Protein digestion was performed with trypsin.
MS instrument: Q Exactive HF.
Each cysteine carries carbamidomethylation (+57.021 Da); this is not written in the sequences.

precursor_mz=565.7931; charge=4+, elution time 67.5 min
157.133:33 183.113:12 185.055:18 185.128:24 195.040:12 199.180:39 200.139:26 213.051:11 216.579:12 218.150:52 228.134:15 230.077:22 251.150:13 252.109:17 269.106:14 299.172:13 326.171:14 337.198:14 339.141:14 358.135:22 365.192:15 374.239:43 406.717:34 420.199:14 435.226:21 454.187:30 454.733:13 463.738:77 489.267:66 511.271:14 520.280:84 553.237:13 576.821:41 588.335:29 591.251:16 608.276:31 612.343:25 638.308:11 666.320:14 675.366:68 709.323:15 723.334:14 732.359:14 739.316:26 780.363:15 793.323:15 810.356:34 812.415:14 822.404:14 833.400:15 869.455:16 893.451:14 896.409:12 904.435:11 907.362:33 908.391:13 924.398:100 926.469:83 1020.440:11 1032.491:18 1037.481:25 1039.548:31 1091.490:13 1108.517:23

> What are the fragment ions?
int(LA-CO) = 157.133; int(LA) = 185.128; y2-H2O = 200.139; b2-NH3 = 213.051; y2 = 218.150; int(NL) = 228.134; b2 = 230.077; int(IH) = 251.150; int(GGH) = 252.109; int(HM) = 269.106; int(ANL) = 299.172; int(GGHS) = 339.141; b3 = 358.135; int(IGGH) = 365.192; y4 = 374.239; y8²⁺ = 406.717; y9²⁺ = 435.226; b4-NH3 = 454.187; y10-H2O²⁺ = 454.733; y10²⁺ = 463.738; y5 = 489.267; y11-H2O²⁺ = 511.271; y11²⁺ = 520.280; y12²⁺ = 576.821; y6 = 588.335; b5-NH3 = 591.251; b5 = 608.276; y13²⁺ = 612.343; y7 = 675.366; b6 = 739.316; b7-NH3 = 793.323; b7 = 810.356; y9 = 869.455; a8 = 896.409; b8-NH3 = 907.362; b8 = 924.398; y10 = 926.469; b9 = 1037.481; y11 = 1039.548; b10-NH3 = 1091.490; b10 = 1108.517

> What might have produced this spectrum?
DNQIHMANLAIIGGHSVN[Deamidated]GVAK
Certainty: very strong
Runners-up: -

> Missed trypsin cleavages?
Missed cleavages: none.